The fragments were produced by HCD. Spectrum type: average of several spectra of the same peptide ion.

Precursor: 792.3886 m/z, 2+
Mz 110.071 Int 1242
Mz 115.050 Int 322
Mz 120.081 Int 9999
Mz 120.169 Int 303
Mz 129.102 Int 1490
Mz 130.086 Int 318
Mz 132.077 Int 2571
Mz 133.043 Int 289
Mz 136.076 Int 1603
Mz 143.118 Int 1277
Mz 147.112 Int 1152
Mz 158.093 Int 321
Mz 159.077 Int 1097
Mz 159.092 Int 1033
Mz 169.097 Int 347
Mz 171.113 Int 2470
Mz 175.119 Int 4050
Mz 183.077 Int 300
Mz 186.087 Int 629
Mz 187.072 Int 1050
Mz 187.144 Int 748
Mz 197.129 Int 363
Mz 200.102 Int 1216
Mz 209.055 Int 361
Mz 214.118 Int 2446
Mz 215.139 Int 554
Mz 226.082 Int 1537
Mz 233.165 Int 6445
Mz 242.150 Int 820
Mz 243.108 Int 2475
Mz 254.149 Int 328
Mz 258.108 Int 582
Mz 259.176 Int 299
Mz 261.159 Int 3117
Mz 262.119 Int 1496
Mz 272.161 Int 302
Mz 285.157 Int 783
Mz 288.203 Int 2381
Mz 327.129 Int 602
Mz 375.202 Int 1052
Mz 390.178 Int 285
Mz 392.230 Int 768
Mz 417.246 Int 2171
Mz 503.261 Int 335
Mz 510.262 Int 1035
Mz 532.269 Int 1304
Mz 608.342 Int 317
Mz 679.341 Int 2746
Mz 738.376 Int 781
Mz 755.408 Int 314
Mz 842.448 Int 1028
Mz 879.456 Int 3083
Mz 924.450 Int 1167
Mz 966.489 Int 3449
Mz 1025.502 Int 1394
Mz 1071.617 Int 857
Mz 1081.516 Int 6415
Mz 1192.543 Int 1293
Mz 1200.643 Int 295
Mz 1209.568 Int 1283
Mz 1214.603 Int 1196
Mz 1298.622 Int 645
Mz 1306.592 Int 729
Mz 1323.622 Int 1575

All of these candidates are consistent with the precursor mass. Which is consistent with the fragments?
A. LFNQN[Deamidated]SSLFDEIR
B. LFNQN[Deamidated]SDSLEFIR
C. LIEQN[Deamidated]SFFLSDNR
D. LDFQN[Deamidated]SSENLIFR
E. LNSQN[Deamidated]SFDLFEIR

Pick A, LFNQN[Deamidated]SSLFDEIR. How many b and y ions match? 13 for A, 10 for B, 1 for C, 1 for D and 3 for E.

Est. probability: 0.99
Fragment annotation: imm. F at 120.081, a2 at 233.165, y9 at 1081.516, y1 at 175.119, y8 at 966.489, b2 at 261.159, y7 at 879.456, y5 at 679.341, int. NQ at 243.108, y2 at 288.203, y3 at 417.246, y11 at 1323.622, int. FN at 262.119, y4 at 532.269, y10-NH3 at 1192.543, y10 at 1209.568, b3 at 375.202, y11-NH3 at 1306.592, b4 at 503.261, y1-NH3 at 158.093, int. FNQ at 390.178